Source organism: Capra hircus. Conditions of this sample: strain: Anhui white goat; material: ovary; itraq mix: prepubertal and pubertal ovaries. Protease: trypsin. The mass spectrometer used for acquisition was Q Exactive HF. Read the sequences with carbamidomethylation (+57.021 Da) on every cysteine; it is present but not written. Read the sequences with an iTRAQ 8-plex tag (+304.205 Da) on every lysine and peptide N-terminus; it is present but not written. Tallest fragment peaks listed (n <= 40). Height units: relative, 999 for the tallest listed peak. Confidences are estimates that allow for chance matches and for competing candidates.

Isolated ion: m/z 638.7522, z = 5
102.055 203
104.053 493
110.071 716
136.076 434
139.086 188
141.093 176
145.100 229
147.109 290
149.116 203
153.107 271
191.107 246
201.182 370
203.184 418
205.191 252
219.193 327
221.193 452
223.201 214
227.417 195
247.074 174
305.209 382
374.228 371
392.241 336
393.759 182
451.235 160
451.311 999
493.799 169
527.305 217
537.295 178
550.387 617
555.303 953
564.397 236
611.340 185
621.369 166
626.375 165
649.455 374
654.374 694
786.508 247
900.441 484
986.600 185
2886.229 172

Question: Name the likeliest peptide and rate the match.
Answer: SYVMDIKDSTEAAAIAEHVVK, probability 99%

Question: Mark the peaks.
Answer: 451.311 -> y1, 550.387 -> y2, 649.455 -> y3, 786.508 -> y4, 393.759 -> y4(2+), 986.600 -> y6, 493.799 -> y6(2+), 621.369 -> y9(2+), 392.241 -> b1, 555.303 -> b2, 654.374 -> b3, 900.441 -> b5, 537.295 -> b2-H2O, 527.305 -> a2, 626.375 -> a3, 247.074 -> internal MD, 102.055 -> E immonium, 104.053 -> M immonium, 110.071 -> H immonium, 136.076 -> Y immonium, 305.209 -> tag ion